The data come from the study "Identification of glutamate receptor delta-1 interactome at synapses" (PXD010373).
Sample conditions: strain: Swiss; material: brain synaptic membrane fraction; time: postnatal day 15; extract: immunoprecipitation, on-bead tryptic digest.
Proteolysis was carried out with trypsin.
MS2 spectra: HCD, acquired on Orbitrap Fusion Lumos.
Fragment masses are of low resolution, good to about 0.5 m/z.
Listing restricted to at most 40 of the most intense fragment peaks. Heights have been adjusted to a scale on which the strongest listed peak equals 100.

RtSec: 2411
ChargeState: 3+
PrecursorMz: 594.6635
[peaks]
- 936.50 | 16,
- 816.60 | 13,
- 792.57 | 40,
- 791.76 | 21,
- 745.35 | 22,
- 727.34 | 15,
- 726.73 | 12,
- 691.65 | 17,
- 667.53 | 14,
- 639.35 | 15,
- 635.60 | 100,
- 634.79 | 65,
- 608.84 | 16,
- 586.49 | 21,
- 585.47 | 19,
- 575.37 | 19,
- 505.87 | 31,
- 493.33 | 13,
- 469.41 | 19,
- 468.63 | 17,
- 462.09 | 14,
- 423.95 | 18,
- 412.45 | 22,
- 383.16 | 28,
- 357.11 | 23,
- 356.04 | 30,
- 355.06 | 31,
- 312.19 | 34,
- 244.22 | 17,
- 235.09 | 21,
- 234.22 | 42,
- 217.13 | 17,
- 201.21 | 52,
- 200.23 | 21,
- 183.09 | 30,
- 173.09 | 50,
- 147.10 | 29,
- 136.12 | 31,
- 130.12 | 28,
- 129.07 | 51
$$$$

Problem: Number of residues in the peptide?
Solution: A total of 17 residues.

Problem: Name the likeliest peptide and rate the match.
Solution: EAEALPGLREQAALVSK
How sure: very high, 99%
Lower-ranked matches: n/a

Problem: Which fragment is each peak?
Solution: 129.07: y1-H2O | 147.10: y1 | 173.09: a2 | 183.09: b2-H2O | 201.21: b2 | 217.13: y2-NH3 | 234.22: y2 | 312.19: b3-H2O | 383.16: b4-H2O | 469.41: b9^2+ | 586.49: y11^2+ | 634.79: y12^2+ | 691.65: y13^2+ | 727.34: y14^2+ | 791.76: y15^2+